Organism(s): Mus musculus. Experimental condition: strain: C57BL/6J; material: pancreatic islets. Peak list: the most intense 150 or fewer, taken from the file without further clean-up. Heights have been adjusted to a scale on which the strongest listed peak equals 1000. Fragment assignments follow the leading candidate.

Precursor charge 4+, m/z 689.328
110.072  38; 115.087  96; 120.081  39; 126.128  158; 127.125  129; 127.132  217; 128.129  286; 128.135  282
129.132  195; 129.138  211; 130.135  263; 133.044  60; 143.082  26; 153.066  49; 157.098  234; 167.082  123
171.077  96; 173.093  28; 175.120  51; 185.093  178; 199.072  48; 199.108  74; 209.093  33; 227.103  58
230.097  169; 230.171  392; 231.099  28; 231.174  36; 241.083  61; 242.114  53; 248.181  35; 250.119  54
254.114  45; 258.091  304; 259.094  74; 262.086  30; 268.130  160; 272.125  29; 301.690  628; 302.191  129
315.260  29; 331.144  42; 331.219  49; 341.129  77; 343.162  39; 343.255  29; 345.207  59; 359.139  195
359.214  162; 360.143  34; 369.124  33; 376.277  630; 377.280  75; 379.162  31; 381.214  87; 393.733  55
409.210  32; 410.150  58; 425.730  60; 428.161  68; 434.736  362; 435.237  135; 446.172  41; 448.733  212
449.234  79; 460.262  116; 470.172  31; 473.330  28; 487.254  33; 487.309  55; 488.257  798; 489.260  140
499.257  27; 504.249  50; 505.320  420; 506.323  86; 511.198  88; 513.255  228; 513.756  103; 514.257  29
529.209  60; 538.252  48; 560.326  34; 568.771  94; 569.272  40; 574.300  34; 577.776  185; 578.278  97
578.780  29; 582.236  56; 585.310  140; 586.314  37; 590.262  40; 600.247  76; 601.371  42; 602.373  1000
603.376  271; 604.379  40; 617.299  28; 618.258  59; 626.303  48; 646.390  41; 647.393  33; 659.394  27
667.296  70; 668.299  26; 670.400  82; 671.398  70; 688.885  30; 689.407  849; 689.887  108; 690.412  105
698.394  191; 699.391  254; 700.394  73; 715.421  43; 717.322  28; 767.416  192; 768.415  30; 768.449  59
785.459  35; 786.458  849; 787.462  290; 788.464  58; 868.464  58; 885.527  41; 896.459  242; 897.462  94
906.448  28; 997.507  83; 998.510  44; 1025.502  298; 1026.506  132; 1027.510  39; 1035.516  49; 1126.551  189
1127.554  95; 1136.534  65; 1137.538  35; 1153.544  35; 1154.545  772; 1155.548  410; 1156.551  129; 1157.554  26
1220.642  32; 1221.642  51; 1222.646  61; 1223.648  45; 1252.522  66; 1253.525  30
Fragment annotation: y1 +K(tmt) = 376.277 | y2 +E = 505.320 | y3 +P = 602.373 | y3^2 = 301.690 | y4^2 +S = 345.207 | y5 +P = 786.458 | y5^2 = 393.733 | y6 +V = 885.527 | b1 +(tmt)-E = 359.214 | b2 +E = 488.257 | b3 +P = 585.310 | b4 +L = 698.394 | b8 = 1252.522 | y2-H2O = 487.309 | y4-H2O = 671.398 | y5-H2O = 768.449 | b5-H3PO4 = 767.416 | b6-H3PO4 = 896.459 | b7-H3PO4 = 1025.502 | b8-H3PO4 = 1154.545 | a1 = 331.219 | a2 = 460.262 | a4 = 670.400 | int(PS-CO) = 157.098 | int(PS-H2O) = 167.082 | int(TA) = 173.093 | int(PS) = 185.093 | int(EP-CO) = 199.108 | int(EP-H2O) = 209.093 | int(EP) = 227.103 | int(PC(cam)-CO) = 230.097 | int(EE-CO) = 231.099 | int(EE-H2O) = 241.083 | int(PC(cam)) = 258.091 | int(EE) = 259.094 | int(C(cam)T) = 262.086 | int(PC(cam)T-H2O) = 341.129 | int(PC(cam)T) = 359.139 | int(VPSP) = 381.214 | int(PC(cam)TS) = 446.172 | int(PC(cam)TSTA) = 618.258 | imm. C(cam) = 133.044 | cleaved tag = 230.171 | reporter = 126.128 | reporter = 127.125 | reporter = 127.132 | reporter = 128.129 | reporter = 128.135 | reporter = 129.132 | reporter = 129.138 | reporter = 130.135 | cleaved tag iso1 = 231.174 | y3^2 iso1 = 302.191 | int(PC(cam)T) iso1 = 360.143 | y1 iso1 = 377.280 | b2 iso1 = 489.260 | y2 iso1 = 506.323 | b3 iso1 = 586.314 | y3 iso1 = 603.376 | y3 iso2 = 604.379 | b5-H3PO4 iso1 = 768.415 | y5 iso1 = 787.462 | y5 iso2 = 788.464 | b6-H3PO4 iso1 = 897.462 | b7-H3PO4 iso1 = 1026.506 | b7-H3PO4 iso2 = 1027.510 | b8-H3PO4 iso1 = 1155.548 | b8-H3PO4 iso2 = 1156.551 | b8-H3PO4 iso3 = 1157.554 | b8 iso1 = 1253.525
Match: (tmt)-EEPLS(ph)EEEPC(cam)TSTAVPSPEK(tmt) (0.99)
PTMs: a TMT 6/10/11-plex tag on the N-terminus, phosphorylation on S5, carbamidomethylation on C10 and a TMT 6/10/11-plex tag on K20; Chemical formula: C108[13C]8H187N24[15N]2O46PS; Calculated monoisotopic mass: 2753.2760 Da; Intensity explained: 68%; From protein: Nucleolar protein 58 (Nop58, Q6DFW4); Neutral mass: 2753.283 Da